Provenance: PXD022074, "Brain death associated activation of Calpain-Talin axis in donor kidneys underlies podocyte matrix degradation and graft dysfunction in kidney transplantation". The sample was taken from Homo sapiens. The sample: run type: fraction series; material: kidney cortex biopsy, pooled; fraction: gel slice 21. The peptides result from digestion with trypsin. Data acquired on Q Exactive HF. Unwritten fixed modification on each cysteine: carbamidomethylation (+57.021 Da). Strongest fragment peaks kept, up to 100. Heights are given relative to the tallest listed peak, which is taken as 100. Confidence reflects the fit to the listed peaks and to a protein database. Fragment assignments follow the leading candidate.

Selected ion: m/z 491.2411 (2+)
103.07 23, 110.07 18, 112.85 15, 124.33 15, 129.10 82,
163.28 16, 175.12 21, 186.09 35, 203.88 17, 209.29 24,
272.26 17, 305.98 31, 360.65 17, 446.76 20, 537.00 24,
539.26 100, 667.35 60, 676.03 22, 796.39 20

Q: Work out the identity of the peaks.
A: y1 +R = 175.12 | y4 +NSY = 539.26 | y5 +K = 667.35 | y6 +E = 796.39 | b3 +GGA = 186.09

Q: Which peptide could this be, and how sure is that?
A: GGAEKNSYR
Posterior probability: 0.99

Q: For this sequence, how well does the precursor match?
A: That is an error of +0.1 ppm, since the calculated m/z is 491.2411.

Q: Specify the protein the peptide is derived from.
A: BRI3-binding protein (BRI3BP, Q8WY22), residues 39 to 47.

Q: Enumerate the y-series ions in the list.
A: y1, y4, y5 and y6.

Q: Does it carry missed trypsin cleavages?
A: 1 missed, following K5.